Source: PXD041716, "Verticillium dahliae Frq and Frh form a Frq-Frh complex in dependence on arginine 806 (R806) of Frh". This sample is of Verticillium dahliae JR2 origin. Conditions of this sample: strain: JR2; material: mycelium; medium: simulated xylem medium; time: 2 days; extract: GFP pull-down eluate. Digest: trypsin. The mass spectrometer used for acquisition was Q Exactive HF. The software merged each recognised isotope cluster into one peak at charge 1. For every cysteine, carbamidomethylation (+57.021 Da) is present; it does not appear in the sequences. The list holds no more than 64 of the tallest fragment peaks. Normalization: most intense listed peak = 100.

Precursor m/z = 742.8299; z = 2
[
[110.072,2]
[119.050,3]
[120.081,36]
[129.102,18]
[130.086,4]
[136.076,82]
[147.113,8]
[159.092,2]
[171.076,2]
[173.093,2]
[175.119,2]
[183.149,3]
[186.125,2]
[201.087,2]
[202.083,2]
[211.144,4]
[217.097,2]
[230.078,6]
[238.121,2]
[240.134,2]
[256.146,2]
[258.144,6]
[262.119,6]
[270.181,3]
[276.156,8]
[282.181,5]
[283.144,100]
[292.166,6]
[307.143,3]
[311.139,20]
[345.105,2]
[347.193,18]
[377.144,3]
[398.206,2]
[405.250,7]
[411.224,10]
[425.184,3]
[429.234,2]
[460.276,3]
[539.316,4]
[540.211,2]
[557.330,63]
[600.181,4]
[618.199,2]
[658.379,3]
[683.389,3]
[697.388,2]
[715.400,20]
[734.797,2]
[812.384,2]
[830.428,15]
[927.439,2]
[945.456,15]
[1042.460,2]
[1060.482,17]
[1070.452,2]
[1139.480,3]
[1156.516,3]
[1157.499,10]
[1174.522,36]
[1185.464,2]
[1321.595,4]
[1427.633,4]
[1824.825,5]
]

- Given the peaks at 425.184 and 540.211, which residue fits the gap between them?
  With a residue mass of 115.027, aspartate (D) matches the gap of 115.027.

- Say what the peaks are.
  147.11 = y1 +K | 276.16 = y2 +E | 347.19 = y3 +A | 460.28 = y4 +L | 557.33 = y5 +P | 658.38 = y6 +T | 715.40 = y7 +G | 830.43 = y8 +D | 945.46 = y9 +D | 1060.48 = y10 +D | 1174.52 = y11 +N | 1321.60 = y12 +F | 311.14 = b2 +YF | 425.18 = b3 +N | 540.21 = b4 +D | 129.10 = y1-H2O | 130.09 = y1-NH3 | 258.14 = y2-H2O | 539.32 = y5-H2O | 697.39 = y7-H2O | 927.44 = y9-H2O | 1156.52 = y11-H2O | 1157.50 = y11-NH3 | 283.14 = a2 | 173.09 = internal-AE-CO | 183.15 = internal-PL-CO | 201.09 = internal-AE | 202.08 = internal-ND-CO | 211.14 = internal-PL | 230.08 = internal-ND | 262.12 = internal-FN | 282.18 = internal-PLA | 345.11 = internal-NDD | 377.14 = internal-FND | 411.22 = internal-PLAE | 120.08 = imm(F) | 136.08 = imm(Y)

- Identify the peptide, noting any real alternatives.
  {"YFNDDDGTPLAEK": "99%"}

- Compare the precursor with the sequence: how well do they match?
  Calculation gives m/z 742.8306, hence an error of -1.0 ppm.